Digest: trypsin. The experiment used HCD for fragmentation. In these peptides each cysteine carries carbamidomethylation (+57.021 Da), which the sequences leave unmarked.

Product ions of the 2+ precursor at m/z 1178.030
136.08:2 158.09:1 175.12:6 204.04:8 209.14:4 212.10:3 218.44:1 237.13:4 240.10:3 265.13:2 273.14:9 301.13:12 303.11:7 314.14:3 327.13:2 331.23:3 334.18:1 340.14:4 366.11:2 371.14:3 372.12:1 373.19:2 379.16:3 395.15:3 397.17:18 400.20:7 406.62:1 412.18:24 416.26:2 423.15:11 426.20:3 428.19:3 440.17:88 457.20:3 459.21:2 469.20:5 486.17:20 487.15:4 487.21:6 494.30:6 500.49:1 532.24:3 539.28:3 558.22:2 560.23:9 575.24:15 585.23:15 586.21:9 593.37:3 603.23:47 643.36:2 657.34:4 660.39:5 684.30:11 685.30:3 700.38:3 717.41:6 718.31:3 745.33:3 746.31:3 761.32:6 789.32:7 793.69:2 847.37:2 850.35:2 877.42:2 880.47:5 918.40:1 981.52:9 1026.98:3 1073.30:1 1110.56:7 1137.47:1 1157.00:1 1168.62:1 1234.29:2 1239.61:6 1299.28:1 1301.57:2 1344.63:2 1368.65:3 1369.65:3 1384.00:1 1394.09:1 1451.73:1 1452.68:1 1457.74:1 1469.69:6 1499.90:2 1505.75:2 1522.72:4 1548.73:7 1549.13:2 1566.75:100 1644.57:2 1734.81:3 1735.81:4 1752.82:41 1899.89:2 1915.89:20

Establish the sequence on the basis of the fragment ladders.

Converting the precursor at m/z 1178.030 (2+) to neutral mass gives 2354.045 Da.

y-ion ladder, read starting at the C-terminus, from H2O plus a proton (19.018):
y1 175.12: +156.10 = R
y3 416.26: +241.14 = a gap consistent with L/I + Q
y5 660.39: +244.13 = a gap consistent with F + P, or L/I + M
y6 717.41: +57.02 = G
y7 880.47: +163.06 = Y
y8 981.52: +101.05 = T
y9 1110.56: +129.04 = E
y10 1239.61: +129.05 = E
y11 1368.65: +129.04 = E
y12 1469.69: +101.04 = T
y13 1566.75: +97.06 = P
y14 1752.82: +186.07 = W
y15 1915.89: +163.07 = Y
Last y ion to MH+: 439.16 = residues not identified by this step

The b series goes from the N-terminus, and its starting value is a proton (1.007):
b1 204.04: +203.03 = C(+57.02) with the terminal +43.01
b2 303.11: +99.07 = V
b3 440.17: +137.06 = H
b4 603.23: +163.06 = Y
b5 789.32: +186.09 = W

From these steps alone: (carb)-CVHYWPTEEETYG<244.13><241.14>R.

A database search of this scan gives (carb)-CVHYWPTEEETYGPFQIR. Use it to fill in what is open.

244.13 Da is PF, whose residues add up to 244.121.
241.14 Da is QI, whose residues add up to 241.143.
Whole peptide: calculated 2354.043 Da, measured 2354.045.

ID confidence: secure
Interpreted peaks: imm(Y) (136.08), y1-NH3 (158.09), y1 (175.12), b1 (204.04), int(VH-CO) (209.14), int(VH) (237.13), int(HY-CO) (273.14), int(HY) (301.13), b2 (303.11), int(PFQ) (373.19), int(VHY) (400.20), a3 (412.18), y3 (416.26), b3 (440.17), int(PTEE) (457.20), int(HYW) (487.21), a4 (575.24), b4 (603.23), y5-NH3 (643.36), y5 (660.39), y6-NH3 (700.38), y6 (717.41), a5 (761.32), b5 (789.32), y7 (880.47), y8 (981.52), y16++ (1026.98), y9 (1110.56), y10 (1239.61), y11 (1368.65), y11 M+1 (1369.65), y12-NH3 (1452.68), y12 (1469.69), y13-H2O (1548.73), y13 (1566.75), y14-H2O (1734.81), y14-NH3 (1735.81), y14 (1752.82), y15 (1915.89)